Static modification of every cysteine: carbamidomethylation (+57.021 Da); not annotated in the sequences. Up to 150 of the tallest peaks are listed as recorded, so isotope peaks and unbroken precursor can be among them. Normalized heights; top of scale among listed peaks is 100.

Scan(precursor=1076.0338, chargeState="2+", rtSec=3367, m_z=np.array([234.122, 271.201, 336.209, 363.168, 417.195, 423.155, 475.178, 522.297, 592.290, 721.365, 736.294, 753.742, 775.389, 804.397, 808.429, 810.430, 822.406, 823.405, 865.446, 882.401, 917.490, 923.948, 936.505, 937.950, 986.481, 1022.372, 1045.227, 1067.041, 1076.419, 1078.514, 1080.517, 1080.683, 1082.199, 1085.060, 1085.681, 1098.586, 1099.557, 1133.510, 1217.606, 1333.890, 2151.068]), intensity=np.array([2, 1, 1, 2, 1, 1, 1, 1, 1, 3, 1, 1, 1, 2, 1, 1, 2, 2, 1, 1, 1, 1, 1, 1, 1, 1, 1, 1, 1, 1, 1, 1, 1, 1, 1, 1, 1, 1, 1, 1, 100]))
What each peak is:
ion	m/z
y(4)	522.297
y(7)	808.429
y(8)	865.446
b(6)	721.365
b(7)	822.406
b(7)-18	804.397
b(8)-18	917.490
b(17)-17^2	937.950
precursor-18^2	1067.041
precursor	2151.068
b(7)+i	823.405
Top hit: LHEQNVTLYSTGGTQDFIK
Match confidence: 60%

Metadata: Sample species: Flavobacterium johnsoniae. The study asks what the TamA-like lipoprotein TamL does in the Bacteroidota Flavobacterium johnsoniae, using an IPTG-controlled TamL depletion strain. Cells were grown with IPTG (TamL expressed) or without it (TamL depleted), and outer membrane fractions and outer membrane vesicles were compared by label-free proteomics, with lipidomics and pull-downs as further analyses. The sample: medium: CYE medium. Proteins were proteolysed with trypsin. Instrument used: timsTOF Pro.